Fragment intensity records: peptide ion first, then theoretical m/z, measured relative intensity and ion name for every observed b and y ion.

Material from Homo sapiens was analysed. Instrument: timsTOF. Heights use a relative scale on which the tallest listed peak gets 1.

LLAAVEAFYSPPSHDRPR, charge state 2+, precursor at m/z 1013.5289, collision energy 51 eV
* 272.172/0.568 "y2"
* 298.213/0.568 "b3"
* 428.273/0.669 "y3"
* 543.300/1.000 "y4"
* 680.359/0.500 "y5"
* 815.466/0.593 "b8"
* 961.496/0.186 "y8"
* 1048.528/0.365 "y9"

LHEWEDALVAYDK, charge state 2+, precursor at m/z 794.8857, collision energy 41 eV
* 380.193/0.860 "b3"
* 425.203/0.360 "y3"
* 496.240/1.000 "y4"
* 595.309/0.654 "y5"
* 695.315/0.721 "b5"
* 779.430/0.397 "y7"
* 810.342/0.522 "b6"
* 881.379/0.177 "b7"
* 894.457/0.154 "y8"
* 994.463/0.154 "b8"
* 1023.499/0.360 "y9"
* 1164.568/0.331 "b10"
* 1209.579/0.309 "y10"
* 1338.621/0.640 "y11"

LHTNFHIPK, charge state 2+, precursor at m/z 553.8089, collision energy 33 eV
* 244.166/0.832 "y2"
* 352.198/0.723 "b3"
* 357.250/0.748 "y3"
* 466.241/0.555 "b4"
* 613.309/1.000 "b5"
* 750.368/0.899 "b6"
* 755.420/0.361 "y6"
* 856.468/0.445 "y7"
* 863.452/0.513 "b7"